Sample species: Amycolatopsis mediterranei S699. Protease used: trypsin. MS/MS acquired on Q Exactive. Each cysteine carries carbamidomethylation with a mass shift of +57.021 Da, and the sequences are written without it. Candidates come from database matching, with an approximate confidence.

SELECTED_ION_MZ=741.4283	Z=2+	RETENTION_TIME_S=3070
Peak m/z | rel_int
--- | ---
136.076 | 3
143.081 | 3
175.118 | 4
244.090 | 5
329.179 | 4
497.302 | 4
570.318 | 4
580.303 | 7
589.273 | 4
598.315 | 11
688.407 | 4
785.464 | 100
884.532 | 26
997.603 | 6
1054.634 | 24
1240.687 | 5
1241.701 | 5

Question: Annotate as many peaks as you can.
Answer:
y1+: 175.118
y6+: 688.407
y7+: 785.464
y8+: 884.532
y9+: 997.603
y10+: 1054.634
y12+: 1240.687
b2+: 143.081
b7+: 598.315
b7-H2O+: 580.303
a7+: 570.318
int. GEG: 244.090
y12+ iso1: 1241.701

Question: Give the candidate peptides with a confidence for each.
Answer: AAVGEGLVPPGFLVR 0.99

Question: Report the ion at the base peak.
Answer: The ion at m/z 785.464 is y7+, corresponding to the last 7 residues (PPGFLVR), charge 1+.

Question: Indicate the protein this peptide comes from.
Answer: DUF885 domain-containing protein (RAM_15115, A0A9R0NVR3), residues 1248 to 1262.